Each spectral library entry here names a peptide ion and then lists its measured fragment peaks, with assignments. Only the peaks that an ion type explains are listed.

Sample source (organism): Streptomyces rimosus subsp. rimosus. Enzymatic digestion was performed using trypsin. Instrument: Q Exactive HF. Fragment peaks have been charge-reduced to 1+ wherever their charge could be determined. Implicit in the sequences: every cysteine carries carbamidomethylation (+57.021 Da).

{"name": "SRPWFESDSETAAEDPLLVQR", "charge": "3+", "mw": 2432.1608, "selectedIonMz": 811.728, "masses": [175.120, 227.115, 244.142, 303.178, 402.246, 515.332, 674.341, 725.469, 803.385, 840.495, 969.541, 1005.445, 1040.577, 1221.513, 1304.556, 1322.567, 1393.613, 1708.721], "heights": [1444, 696, 917, 837, 1081, 1095, 938, 10000, 1299, 2373, 2493, 2084, 2908, 1523, 1884, 1025, 1159, 745], "ann": ["y1", "b2-NH3", "b2", "y2", "y3", "y4", "b5", "y6", "b6", "y7", "y8", "b8", "y9", "b10", "b11-H2O", "b11", "b12", "b15"]}
Confidence in the match: firm

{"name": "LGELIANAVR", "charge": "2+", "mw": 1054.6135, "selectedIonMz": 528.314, "masses": [84.045, 86.097, 102.056, 143.118, 171.113, 175.120, 215.139, 243.135, 300.156, 385.245, 413.239, 459.268, 530.306, 643.391, 756.474, 885.520, 942.541], "heights": [779, 10000, 1503, 729, 3137, 2394, 631, 920, 4592, 510, 940, 1121, 6963, 5571, 2991, 588, 2637], "ann": ["immonium E-H2O", "immonium L/I", "immonium E", "a2", "b2", "y1", "internal-EL-CO", "internal-EL", "b3", "a4", "b4", "y4", "y5", "y6", "y7", "y8", "y9"]}
Confidence in the match: firm

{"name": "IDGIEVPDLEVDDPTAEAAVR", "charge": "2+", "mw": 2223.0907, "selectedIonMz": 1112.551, "masses": [201.124, 286.140, 300.154, 371.229, 399.225, 415.183, 528.265, 814.442, 929.470, 1044.497, 1143.566, 1272.611, 1385.692, 1597.773, 1825.887], "heights": [445, 1292, 412, 600, 410, 1493, 684, 3948, 1029, 602, 892, 837, 871, 10000, 444], "ann": ["a2", "b3", "internal-GIE", "a4", "b4", "internal-DGIE", "b5", "y8", "y9", "y10", "y11", "y12", "y13", "y15", "y17"]}
Confidence in the match: firm

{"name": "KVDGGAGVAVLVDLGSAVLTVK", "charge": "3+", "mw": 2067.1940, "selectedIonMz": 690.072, "masses": [143.118, 147.113, 159.076, 171.113, 185.165, 197.129, 201.124, 213.160, 215.140, 347.230, 427.743, 460.315, 559.383, 585.300, 630.422, 656.372, 684.369, 717.455, 755.406, 774.475, 854.475, 887.557, 967.562, 1002.584, 1101.653, 1181.658], "heights": [840, 895, 654, 659, 1270, 883, 914, 1132, 671, 1309, 1113, 1243, 831, 650, 683, 658, 2141, 631, 8413, 6196, 10000, 1779, 4941, 3911, 1835, 2108], "ann": ["internal-VA-CO", "y1", "internal-SA", "internal-VA", "internal-VL-CO", "internal-LT-H2O", "internal-TV", "internal-VL", "internal-LT", "y3", "b10++", "y4", "y5", "b7", "y6", "a8", "b8", "y7", "b9", "y8", "b10", "y9", "b11", "y10", "y11", "b13"]}
Confidence in the match: firm